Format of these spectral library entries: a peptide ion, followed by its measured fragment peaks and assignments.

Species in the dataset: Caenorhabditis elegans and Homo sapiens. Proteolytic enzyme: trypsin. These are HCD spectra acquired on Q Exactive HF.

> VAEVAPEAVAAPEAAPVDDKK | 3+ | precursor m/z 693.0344
143.118 46 a2
147.113 45 y1
157.133 12
169.097 15
171.113 84 b2
173.129 14
175.120 36
183.113 12
185.129 27
197.128 14
199.072 13
199.108 29
199.181 30
201.088 34
201.124 29
215.139 13
227.103 47
227.175 18
228.134 13
229.119 16
237.123 15
240.134 16 internal AAP
242.151 24 internal AVA
243.110 67
244.092 12
244.165 18
256.092 13
265.118 20
270.181 13
275.207 15 y2
298.140 79 internal APE
300.155 77 b3
311.172 22
328.197 36
344.142 32
356.192 33
369.172 36
371.188 23
373.208 16 y3-NH3
397.208 35 internal EVAP
424.256 16
427.184 18 internal PVDD
459.266 26
468.247 36 internal PEAVA
505.258 15 y4
511.285 14
535.281 20 y10^2
539.283 35 internal PEAVAA
555.280 18 internal PVDDK
614.348 23
615.361 30
675.335 14
696.349 13 b7
701.386 54 y6
702.366 24
767.387 19 b8
803.402 69
843.451 23 y8
916.487 78
1029.573 73
1069.556 100 y10
1140.580 27 y11
1211.631 34 y12
1212.618 15
P(correct): 0.99

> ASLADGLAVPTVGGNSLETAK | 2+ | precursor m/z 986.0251
136.076 14
147.113 8 y1
171.113 6 internal GL
175.119 6
181.097 4 internal PT-H2O
199.108 3 internal PT
201.123 7 y2-NH3
215.140 5 internal LE-CO
226.118 4
233.165 6
242.150 8 internal GLA
243.133 4 internal LE
244.093 4 internal ADG
254.150 10 b3-H2O
258.145 4 internal TVG
261.158 3
272.160 7 b3
280.165 3
286.138 6 internal DGL
300.156 4 internal LAD
311.172 5
313.187 3
319.198 4 y3
327.166 4
329.181 4
339.165 4
343.200 5 b4
357.178 10 internal LADG
383.192 4
387.187 4 internal SLAD
400.219 5
424.251 4
426.197 13
428.210 6
448.242 4 y4
458.226 5 b5
497.236 10 b6-H2O
515.246 4 b6
527.284 4
539.282 10
568.275 4
583.313 4
587.299 4 y12^2
600.334 5 a7
610.318 18 b7-H2O
628.329 9 b7
648.353 5 y6
681.361 8 b8-H2O
699.364 8 b8
709.376 5
819.404 5
855.426 6
876.441 16 y9
938.456 4
975.510 7 y10
1027.495 3
1155.613 8 y12-H2O
1156.599 7 y12-NH3
1173.611 100 y12
1272.687 12 y13
1273.674 8
1338.648 7
1343.724 15 y14
1344.696 5
P(correct): 0.99

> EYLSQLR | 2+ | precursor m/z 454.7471
70.066 21
72.081 14
74.061 9
84.045 10 immonium E-H2O
84.081 13
86.097 100 immonium L/I
87.056 3
101.072 6 immonium Q
102.056 7 a1
110.072 23
120.081 28
126.055 3
129.102 16
130.065 4
130.087 9
136.076 26 immonium Y
142.123 3
143.118 5
147.113 15
150.058 10
158.093 4 y1-NH3
159.093 3
173.129 17
175.119 19 y1
177.102 18
183.150 6
185.128 4
185.164 6
187.144 7
190.053 13
201.123 6
202.086 4
204.136 6
205.098 17
210.061 3
211.144 5
215.139 3
216.099 4
233.095 7
242.150 4
244.166 6
247.108 17
248.161 4
249.124 4
251.106 23
260.139 3
261.090 4
265.118 20 a2
271.176 4 y2-NH3
288.203 7 y2
291.167 3
293.113 3 b2
306.145 5
335.206 6
340.148 22
341.151 48
380.163 8
383.733 8
416.261 6 y3
437.188 3
486.267 3 y4-NH3
503.294 37 y4
616.379 17 y5
669.400 4
P(correct): 0.98